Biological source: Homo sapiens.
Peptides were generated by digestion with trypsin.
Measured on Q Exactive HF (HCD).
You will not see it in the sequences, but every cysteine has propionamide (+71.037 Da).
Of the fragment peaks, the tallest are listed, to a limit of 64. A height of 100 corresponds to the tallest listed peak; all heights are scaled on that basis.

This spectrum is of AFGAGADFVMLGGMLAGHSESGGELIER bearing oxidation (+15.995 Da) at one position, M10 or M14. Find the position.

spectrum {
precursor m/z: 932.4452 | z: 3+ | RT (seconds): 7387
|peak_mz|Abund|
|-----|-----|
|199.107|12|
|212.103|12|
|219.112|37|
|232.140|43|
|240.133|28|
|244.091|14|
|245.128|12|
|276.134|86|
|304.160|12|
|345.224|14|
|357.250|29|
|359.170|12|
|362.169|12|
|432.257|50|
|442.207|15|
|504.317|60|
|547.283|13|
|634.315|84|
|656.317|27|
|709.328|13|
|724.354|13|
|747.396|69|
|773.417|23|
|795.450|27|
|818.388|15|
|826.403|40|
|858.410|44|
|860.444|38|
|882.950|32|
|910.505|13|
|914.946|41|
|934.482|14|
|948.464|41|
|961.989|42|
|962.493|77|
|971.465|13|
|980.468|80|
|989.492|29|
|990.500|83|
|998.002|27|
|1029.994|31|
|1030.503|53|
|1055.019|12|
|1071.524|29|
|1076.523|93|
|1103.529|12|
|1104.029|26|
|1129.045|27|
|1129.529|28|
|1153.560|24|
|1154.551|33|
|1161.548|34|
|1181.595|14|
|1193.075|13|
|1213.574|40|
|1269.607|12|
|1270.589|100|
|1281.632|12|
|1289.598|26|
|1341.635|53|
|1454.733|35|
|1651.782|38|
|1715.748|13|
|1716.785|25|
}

The ions y17²⁺ at 858.410 and y18²⁺ at 914.946 fit M14 and not M10. Site: M14. Peptide: AFGAGADFVMLGGM(ox)LAGHSESGGELIER.

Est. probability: 0.98
Peak annotations:
219.11: b2
244.09: GAD internal
276.13: b3
304.16: y2
362.17: DFV internal
773.42: y7
818.39: b9-H2O
826.40: y17-CH4SO²⁺
858.41: y17²⁺
860.44: y8
882.95: y18-CH4SO²⁺
914.95: y18²⁺
948.46: y19-CH4SO²⁺
971.47: y9-H2O
980.47: y19²⁺
989.49: y9
998.00: y20-CH4SO²⁺
1029.99: y20²⁺
1030.50: y20²⁺ M+1
1076.52: y10
1103.53: y21²⁺
1104.03: y21²⁺ M+1
1213.57: y11
1270.59: y12
1341.64: y13
1454.73: y14